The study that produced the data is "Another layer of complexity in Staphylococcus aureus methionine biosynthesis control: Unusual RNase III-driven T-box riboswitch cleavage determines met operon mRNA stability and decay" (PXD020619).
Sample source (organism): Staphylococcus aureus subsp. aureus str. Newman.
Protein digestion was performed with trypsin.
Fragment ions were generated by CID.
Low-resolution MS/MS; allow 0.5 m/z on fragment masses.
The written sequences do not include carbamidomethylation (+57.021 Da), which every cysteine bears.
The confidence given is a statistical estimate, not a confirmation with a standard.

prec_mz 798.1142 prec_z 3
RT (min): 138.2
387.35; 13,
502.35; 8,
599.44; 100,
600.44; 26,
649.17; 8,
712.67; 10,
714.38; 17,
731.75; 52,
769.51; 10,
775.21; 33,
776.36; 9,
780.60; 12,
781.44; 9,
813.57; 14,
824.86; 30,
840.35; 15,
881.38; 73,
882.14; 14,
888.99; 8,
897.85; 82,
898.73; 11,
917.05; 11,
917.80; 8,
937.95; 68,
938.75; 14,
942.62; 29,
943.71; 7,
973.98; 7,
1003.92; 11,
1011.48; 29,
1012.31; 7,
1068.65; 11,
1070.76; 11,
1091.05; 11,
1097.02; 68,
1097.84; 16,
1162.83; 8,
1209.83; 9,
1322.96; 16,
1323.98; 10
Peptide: SLGNFILVHDIIKEVDPDVLR (99%)
Modified residues: none; Formula: C109H178N28O32; Theoretical neutral mass: 2391.3162 Da; Matched intensity: 82%; Bond coverage: 16 of 20; Source protein: Cysteine--tRNA ligase (cysS, A6QEI2); Protein positions: 269-289
Interpreted peaks:
387.35: y3
599.44: y5
600.44: y5+i
649.17: y11^2
712.67: y18^3
714.38: y6
731.75: y19^3
769.51: y20^3
775.21: y13^2
813.57: y7
824.86: y14^2
840.35: b15^2
881.38: y15^2
897.85: b16^2
937.95: y16^2
942.62: y8
943.71: y8+i
1003.92: b18^2
1011.48: y17^2
1070.76: y9
1097.02: y19^2
1209.83: b11
1322.96: b12
1323.98: b12+i